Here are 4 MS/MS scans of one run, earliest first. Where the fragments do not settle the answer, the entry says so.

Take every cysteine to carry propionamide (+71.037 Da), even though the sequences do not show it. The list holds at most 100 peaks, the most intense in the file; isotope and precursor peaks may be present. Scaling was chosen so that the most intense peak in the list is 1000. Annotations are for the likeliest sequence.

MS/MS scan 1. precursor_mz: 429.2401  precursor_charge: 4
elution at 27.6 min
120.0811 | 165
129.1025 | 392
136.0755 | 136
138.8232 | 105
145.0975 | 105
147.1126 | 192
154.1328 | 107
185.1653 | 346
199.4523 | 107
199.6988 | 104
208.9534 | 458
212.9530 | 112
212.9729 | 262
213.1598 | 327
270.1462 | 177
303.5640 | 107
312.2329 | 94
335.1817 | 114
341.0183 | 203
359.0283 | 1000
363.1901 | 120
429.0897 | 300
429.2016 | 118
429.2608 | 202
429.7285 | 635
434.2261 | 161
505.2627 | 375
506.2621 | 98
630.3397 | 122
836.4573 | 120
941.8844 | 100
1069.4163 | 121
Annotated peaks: 129.1025: y_1-H2O+ | 147.1126: y_1+ | 185.1653: a_2+ | 213.1598: b_2+ | 312.2329: b_3+ | 363.1901: y_3+ | 434.2261: y_4+ | 505.2627: y_5+ | 506.2621: y_5+ M+1
Candidate: VLVAGKPAESSAVAASEK, probability 0.90
Modified residues: none | Observed mass: 1712.931 Da | Order taken from the database: V1-L2, A4-V13, S16-E17

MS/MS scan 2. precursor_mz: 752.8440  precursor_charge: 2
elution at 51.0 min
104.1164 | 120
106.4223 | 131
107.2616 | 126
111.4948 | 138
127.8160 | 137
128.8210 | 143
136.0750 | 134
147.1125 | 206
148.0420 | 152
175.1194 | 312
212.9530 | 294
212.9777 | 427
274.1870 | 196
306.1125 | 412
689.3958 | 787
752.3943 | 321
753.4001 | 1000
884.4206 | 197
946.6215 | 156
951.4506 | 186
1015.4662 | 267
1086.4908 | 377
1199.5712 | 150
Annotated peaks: 147.1125: y_1+ | 306.1125: b_3+ | 884.4206: y_8+ | 1015.4662: y_9+ | 1086.4908: y_10+ | 1199.5712: y_11+
Candidate: ASM[Oxidation]IAMM[Oxidation]AGSDFIK, probability 0.90
Modified residues: oxidation on M3 and oxidation on M7 | Observed mass: 1503.673 Da | Order taken from the database: A1-M3, M7-I13

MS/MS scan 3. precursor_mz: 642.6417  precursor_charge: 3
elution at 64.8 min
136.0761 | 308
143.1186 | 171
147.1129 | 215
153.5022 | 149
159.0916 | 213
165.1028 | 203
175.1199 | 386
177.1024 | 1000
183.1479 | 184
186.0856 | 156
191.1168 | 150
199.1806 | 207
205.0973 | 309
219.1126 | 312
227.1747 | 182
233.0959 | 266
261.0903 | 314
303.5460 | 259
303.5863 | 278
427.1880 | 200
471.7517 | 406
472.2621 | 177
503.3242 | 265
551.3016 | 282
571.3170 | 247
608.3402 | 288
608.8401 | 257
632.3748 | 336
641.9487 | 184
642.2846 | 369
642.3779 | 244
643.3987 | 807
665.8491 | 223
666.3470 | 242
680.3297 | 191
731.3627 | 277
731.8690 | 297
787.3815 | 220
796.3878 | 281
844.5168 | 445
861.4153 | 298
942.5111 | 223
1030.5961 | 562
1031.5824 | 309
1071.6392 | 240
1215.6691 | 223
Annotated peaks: 175.1199: y_1+ | 177.1024: a_2+ | 186.0856: GQ internal | 205.0973: b_2+ | 233.0959: ME-CO internal | 261.0903: ME internal | 503.3242: y_4+ | 571.3170: y_10-NH3++ | 608.3402: y_11++ | 608.8401: y_11++ M+1 | 632.3748: y_5+ | 665.8491: y_12++ | 666.3470: y_12++ M+1 | 731.3627: y_13++ | 731.8690: y_13++ M+1 | 787.3815: y_14-NH3++ | 844.5168: y_7+ | 861.4153: y_15++ | 1030.5961: y_9+ | 1215.6691: y_11+
Candidate: GFMEMDGQGELVESLKR, probability 0.99
Modified residues: none | Observed mass: 1924.903 Da | Order taken from the database: G1-F2, M3-E4, G7-Q8, G9-E10, L11-V12, S14-K16

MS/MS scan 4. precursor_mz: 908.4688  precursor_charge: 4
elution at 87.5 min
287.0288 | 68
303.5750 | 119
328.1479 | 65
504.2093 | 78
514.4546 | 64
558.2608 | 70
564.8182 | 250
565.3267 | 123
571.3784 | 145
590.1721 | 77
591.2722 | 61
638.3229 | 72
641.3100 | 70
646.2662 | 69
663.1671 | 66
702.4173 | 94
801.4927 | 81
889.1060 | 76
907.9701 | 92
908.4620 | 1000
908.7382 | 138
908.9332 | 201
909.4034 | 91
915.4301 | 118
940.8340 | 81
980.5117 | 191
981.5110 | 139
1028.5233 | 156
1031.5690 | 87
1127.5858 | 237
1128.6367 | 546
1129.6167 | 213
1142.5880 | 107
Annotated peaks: 328.1479: PTE internal | 504.2093: b_4+ | 564.8182: y_10++ | 571.3784: y_5+ | 702.4173: y_6+ | 801.4927: y_7+ | 908.4620: precursor++++ | 1031.5690: y_9+ | 1128.6367: y_10+
Candidate: M[Oxidation]DQLSLEDMLAILRPSLTNMDVPTEVMPTIIK, probability 0.40; or MDQLSLEDMLAILRPSLTNM[Oxidation]DVPTEVMPTIIK, probability 0.10; or MDQLSLEDM[Oxidation]LAILRPSLTNMDVPTEVMPTIIK, probability 0.10
Too few site-determining ions to place the modification firmly.
Observed mass: 3629.846 Da

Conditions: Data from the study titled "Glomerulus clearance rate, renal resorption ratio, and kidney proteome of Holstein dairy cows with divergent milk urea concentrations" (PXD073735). Organism(s): Bos taurus. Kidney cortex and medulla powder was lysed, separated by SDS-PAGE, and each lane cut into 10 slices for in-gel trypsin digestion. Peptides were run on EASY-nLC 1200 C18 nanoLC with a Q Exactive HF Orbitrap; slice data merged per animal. Conditions of this sample: strain: German Holstein; material: kidney cortex and medulla; medium: total mixed ration, 15% crude protein. Proteins were cut into peptides with trypsin. The instrument was Q Exactive HF.